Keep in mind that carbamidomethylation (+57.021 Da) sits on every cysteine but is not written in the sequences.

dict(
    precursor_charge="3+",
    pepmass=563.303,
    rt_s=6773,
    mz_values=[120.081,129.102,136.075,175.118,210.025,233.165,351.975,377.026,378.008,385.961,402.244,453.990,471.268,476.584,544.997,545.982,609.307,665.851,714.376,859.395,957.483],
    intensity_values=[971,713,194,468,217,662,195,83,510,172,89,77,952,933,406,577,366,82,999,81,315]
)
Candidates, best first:
#1 FLPLDMTKRDPGAAR	90%
PTMs: none
Calculated mass: 1686.8876 Da
Matched intensity: 60%
Bond coverage: 5 of 14
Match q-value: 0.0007
Protein: Outer membrane protein assembly factor BamD (bamD, Q88Q73)
Position in protein: 126-140
Organism: Pseudomonas putida
Neutral mass: 1686.887 Da
Order not shown by the fragments: F1-L2, D5-D10, P11-A14
Marked peaks: 120.081: imm F; 175.118: y1; 233.165: a2; 471.268: y5; 476.584: y13+++; 609.307: y11++; 665.851: y12++; 714.376: y13++

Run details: This one is from Pseudomonas putida KT2440. The sample: strain: PaW85 (KT2440 isogenic); material: whole cells; genotype: truA deletion; medium: M9 glucose + casamino acids; time: mid-log phase. The protease used was trypsin. These spectra were measured on LTQ Orbitrap XL.